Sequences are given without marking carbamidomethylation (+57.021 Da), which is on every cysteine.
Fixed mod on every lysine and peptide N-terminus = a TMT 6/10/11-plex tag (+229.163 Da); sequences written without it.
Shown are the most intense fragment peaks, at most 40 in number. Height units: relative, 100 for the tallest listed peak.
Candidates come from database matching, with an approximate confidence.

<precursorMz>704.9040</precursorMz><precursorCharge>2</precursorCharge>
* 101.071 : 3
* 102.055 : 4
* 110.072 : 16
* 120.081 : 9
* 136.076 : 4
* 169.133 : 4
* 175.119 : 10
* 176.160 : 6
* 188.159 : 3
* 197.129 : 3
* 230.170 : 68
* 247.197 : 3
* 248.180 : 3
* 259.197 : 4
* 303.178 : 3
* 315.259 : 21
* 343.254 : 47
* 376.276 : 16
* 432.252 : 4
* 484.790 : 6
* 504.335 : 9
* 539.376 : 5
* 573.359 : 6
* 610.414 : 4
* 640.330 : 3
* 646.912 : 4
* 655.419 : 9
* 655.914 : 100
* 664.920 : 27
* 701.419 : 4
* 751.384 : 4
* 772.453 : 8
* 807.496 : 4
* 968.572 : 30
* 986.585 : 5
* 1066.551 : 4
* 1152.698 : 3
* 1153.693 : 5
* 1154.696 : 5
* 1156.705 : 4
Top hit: LPVAQS[+79.9663]QK - firm, 99%
Modified residues: phosphorylation on S6
Elemental formula: C54[13C]8H108N13[15N]2O19P
Calculated mass: 1407.7893 Da
Intensity explained: 71%
Bond coverage: 5 of 7
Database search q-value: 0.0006
Organism: Mus musculus
Measured neutral mass: 1407.793 Da
Matched peaks: 655.91 = precursor-H3PO4^2; 230.17 = cleaved tag; 343.25 = b_1; 968.57 = y_7-H3PO4; 315.26 = a_1; 376.28 = y_1; 504.34 = y_2; 772.45 = y_5-H3PO4; 484.79 = y_7-H3PO4^2; 573.36 = y_3-H3PO4; 539.38 = b_3; 701.42 = y_4-H3PO4; 1066.55 = y_7; 169.13 = int. PV-CO; 807.50 = b_6-H3PO4; 610.41 = b_4; 197.13 = int. PV; 101.07 = immonium Q

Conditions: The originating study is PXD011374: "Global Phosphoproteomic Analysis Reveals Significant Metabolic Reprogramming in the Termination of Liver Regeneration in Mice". The sample is from Mus musculus. Conditions of this sample: material: liver; extract: phosphopeptides (IMAC enrichment). The proteins had been digested by trypsin. MS2 spectra: HCD, acquired on Q Exactive Plus.